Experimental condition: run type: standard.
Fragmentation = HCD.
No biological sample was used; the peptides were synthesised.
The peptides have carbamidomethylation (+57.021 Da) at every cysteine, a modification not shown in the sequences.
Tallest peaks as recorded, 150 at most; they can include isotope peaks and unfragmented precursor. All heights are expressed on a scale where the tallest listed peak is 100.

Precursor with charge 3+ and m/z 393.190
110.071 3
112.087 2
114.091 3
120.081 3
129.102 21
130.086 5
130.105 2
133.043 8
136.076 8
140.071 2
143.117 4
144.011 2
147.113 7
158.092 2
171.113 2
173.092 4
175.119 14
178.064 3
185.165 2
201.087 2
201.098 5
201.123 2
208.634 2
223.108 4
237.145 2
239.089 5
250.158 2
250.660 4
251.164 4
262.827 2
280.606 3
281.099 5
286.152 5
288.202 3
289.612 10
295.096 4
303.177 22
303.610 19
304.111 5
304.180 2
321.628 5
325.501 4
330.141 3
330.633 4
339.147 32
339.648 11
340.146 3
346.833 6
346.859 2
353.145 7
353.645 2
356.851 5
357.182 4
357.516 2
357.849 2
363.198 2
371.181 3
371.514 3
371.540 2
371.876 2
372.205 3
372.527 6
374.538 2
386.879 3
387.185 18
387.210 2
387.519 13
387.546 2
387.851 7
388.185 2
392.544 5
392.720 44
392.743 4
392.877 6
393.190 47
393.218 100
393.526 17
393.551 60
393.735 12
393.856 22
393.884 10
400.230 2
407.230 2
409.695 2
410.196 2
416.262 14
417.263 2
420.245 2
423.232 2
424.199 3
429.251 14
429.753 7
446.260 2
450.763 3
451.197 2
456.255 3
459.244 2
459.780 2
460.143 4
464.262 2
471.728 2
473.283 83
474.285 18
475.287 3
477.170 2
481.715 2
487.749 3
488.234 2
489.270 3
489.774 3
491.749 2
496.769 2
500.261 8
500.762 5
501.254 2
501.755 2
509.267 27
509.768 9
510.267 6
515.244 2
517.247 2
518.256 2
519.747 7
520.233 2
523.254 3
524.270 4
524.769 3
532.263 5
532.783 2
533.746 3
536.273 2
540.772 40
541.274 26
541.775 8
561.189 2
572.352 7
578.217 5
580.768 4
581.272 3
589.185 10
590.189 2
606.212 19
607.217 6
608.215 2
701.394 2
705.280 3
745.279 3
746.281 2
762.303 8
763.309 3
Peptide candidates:
- CCREVGLQR - 0.99
Modified residues: only the fixed ones | Theoretical neutral mass: 1176.5492 Da | Intensity explained: 43% | Precursor neutral mass: 1176.548 Da
Peak annotations: y4 (473.283), precursor^3+ (393.190), y8^2+ (509.267), y2 (303.177), b4^2+ (303.610), b4 (606.212), precursor-18^3+ (387.185), y4 iso1 (474.285), precursor^3+ iso1 (393.526), y1 (175.119), y3 (416.262), y7^2+ (429.251), precursor-18^3+ iso1 (387.519), b4-17 (589.185), y8^2+ iso1 (509.768), y8-18^2+ (500.261), a1 (133.043), b6 (762.303), b5^2+ (353.145), y5 (572.352), y7^2+ iso1 (429.753), precursor-18^3+ iso2 (387.851), b4 iso1 (607.217), y8^2+ iso2 (510.267), y8-18^2+ iso1 (500.762), y2-17 (286.152), b4^2+ iso1 (304.111), b3^2+ (239.089), a4 (578.217), b4-17^2+ (295.096), int(GL-28) (143.117), b3-17 (460.143), y4-17 (456.255), b5 (705.280), b6-17 (745.279), y4 iso2 (475.287), b6 iso1 (763.309), b3 (477.170), y2 iso1 (304.180), y3^2+ (208.634), y3 iso1 (417.263), y7-18^2+ (420.245), b4 iso2 (608.215), imm. R-17 (112.087), b5^2+ iso1 (353.645), int(GL) (171.113), b4-17 iso1 (590.189), y6 (701.394), y4^2+ (237.145), precursor-18^3+ iso3 (388.185), y1-17 (158.092), b6-17 iso1 (746.281)